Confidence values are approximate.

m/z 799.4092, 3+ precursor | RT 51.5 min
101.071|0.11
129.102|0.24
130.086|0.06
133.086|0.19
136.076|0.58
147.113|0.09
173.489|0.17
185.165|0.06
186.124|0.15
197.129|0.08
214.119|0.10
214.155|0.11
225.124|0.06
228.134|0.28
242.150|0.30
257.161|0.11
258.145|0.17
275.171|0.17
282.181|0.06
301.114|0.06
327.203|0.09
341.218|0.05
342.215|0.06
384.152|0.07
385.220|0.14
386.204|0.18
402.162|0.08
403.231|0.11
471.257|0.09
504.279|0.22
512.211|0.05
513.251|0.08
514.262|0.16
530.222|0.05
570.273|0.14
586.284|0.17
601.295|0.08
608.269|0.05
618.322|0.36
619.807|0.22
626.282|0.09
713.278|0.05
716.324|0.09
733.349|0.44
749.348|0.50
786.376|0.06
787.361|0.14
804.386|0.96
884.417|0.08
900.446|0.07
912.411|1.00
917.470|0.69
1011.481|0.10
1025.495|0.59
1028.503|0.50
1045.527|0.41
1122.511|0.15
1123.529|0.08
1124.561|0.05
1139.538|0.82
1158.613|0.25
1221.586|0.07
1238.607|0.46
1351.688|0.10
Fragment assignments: 147.113 -> y1 | 275.171 -> y2 | 403.231 -> y3 | 504.279 -> y4 | 618.322 -> y5 | 733.349 -> y6 | 804.386 -> y7 | 917.470 -> y8 | 1045.527 -> y9 | 1158.613 -> y10 | 342.215 -> b4 | 471.257 -> b5 | 586.284 -> b6 | 749.348 -> b7 | 912.411 -> b8 | 1025.495 -> b9 | 513.251 -> b9 2+ | 1139.538 -> b10 | 570.273 -> b10 2+ | 1238.607 -> b11 | 619.807 -> b11 2+ | 1351.688 -> b12 | 129.102 -> y1-H2O | 130.086 -> y1-NH3 | 257.161 -> y2-H2O | 258.145 -> y2-NH3 | 385.220 -> y3-H2O | 386.204 -> y3-NH3 | 601.295 -> y5-NH3 | 716.324 -> y6-NH3 | 786.376 -> y7-H2O | 787.361 -> y7-NH3 | 900.446 -> y8-NH3 | 1028.503 -> y9-NH3 | 514.262 -> y9-H2O 2+ | 1122.511 -> b10-NH3 | 1221.586 -> b11-NH3 | 884.417 -> a8 | 186.124 -> internal NV-CO | 214.119 -> internal NV | 214.155 -> internal IQ-CO | 228.134 -> internal LN | 242.150 -> internal IQ | 301.114 -> internal ADN | 327.203 -> internal LNV | 341.218 -> internal VIQ | 402.162 -> internal ADNT | 101.071 -> immonium Q | 136.076 -> immonium Y
Ranking:
* KAAAEDYYLNVIQIADNTQQK (99%)
Modified residues: none | Elemental formula: C105H166N28O36 | Calculated mass: 2395.2020 Da | Mass error: +1.6 ppm | Share of listed intensity explained: 91% | Bonds covered: 17 of 20 | Precursor neutral mass: 2395.206 Da | Residues the ladder does not order: K1-A4

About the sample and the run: Enzyme used for proteolysis: trypsin. For these measurements the instrument was Orbitrap Fusion and fragmentation was done by HCD.